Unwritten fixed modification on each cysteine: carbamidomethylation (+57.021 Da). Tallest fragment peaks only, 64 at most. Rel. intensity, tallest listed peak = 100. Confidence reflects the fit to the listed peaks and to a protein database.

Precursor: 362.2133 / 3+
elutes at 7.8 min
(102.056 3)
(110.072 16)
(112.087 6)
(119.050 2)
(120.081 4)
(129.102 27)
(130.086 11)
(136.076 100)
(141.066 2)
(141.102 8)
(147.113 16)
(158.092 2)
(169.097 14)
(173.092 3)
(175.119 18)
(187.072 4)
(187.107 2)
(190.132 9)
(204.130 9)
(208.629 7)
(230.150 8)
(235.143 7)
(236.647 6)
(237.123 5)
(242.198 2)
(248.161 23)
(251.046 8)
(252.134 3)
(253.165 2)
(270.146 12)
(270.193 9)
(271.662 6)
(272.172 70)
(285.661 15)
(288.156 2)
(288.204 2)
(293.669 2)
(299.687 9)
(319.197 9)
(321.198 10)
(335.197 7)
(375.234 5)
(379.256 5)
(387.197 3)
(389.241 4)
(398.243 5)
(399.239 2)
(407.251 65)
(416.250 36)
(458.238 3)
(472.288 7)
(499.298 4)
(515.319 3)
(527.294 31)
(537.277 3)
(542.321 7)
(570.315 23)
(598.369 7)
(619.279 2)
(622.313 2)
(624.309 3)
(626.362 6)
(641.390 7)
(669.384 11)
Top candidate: RLHYVPATK (secure, 99%)
Calculated mass: 1083.6189 Da; Precursor error: -0.8 ppm; Share of listed intensity explained: 65%; Backbone bonds with an ion: 7 of 8; From protein: L-amino-acid oxidase (IL4I1, Q96RQ9); Species: Homo sapiens; Measured neutral mass: 1083.618 Da; Residues the ladder does not order: R1-L2
Fragment ions:
ion	m/z
H immonium	110.072
R-17 immonium	112.087
y1-18	129.102
y1-17	130.086
Y immonium	136.076
int(PA-28)	141.102
y1	147.113
int(PA)	169.097
int(AT)	173.092
b3^2	204.130
y4^2	208.629
y2-18	230.150
a2	242.198
y2	248.161
int(PAT-18)	252.134
b2-17	253.165
int(PAT)	270.146
b2	270.193
b4^2	285.661
y3	319.197
b5^2	335.197
a3	379.256
b3-18	389.241
y4-18	398.243
b3	407.251
y4	416.250
y5	515.319
a4	542.321
b4	570.315
a5	641.390
b5	669.384

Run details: Biological source: Homo sapiens. Experimental condition: material: ejaculated spermatozoa. The digesting enzyme was trypsin. Which fragmentation method? HCD.